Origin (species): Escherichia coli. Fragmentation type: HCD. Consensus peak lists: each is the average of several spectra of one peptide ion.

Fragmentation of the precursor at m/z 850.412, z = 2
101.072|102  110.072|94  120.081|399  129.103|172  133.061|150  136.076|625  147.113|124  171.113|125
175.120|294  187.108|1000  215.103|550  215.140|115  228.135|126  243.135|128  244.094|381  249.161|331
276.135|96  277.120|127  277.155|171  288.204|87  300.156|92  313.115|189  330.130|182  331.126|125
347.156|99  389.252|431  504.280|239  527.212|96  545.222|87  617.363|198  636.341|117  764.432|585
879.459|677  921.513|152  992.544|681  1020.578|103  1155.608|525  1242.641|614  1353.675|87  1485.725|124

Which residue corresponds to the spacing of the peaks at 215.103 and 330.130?
Difference 115.027, in line with aspartate (D) (residue mass 115.027).

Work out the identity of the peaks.
175.120	y1 +R
288.204	y2 +L
389.252	y3 +T
504.280	y4 +D
617.363	y5 +L
764.432	y6 +F
879.459	y7 +D
992.544	y8 +L
1155.608	y9 +Y
1242.641	y10 +S
1485.725	y12 +DQ
215.103	b2 +DV
330.130	b3 +D
545.222	b5 +QS
1353.675	y11-NH3
527.212	b5-H2O
187.108	a2
215.140	internal TL
244.094	internal DQ
249.161	internal YL-CO
277.155	internal YL
313.115	internal DQS-H2O
331.126	internal DQS
101.072	immonium Q
120.081	immonium F
136.076	immonium Y

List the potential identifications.
DVDQSYLDFLDTLR (99%)

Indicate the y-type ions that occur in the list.
y1, y2, y3, y4, y5, y6, y7, y8, y9, y10 and y12.

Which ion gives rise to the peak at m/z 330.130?
The ion at m/z 330.130 is b3, corresponding to the first 3 residues (DVD), charge 1+.

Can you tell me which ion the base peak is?
At m/z 187.108 the ion is a2, which denotes the first 2 residues (DV), charge 1+, minus CO.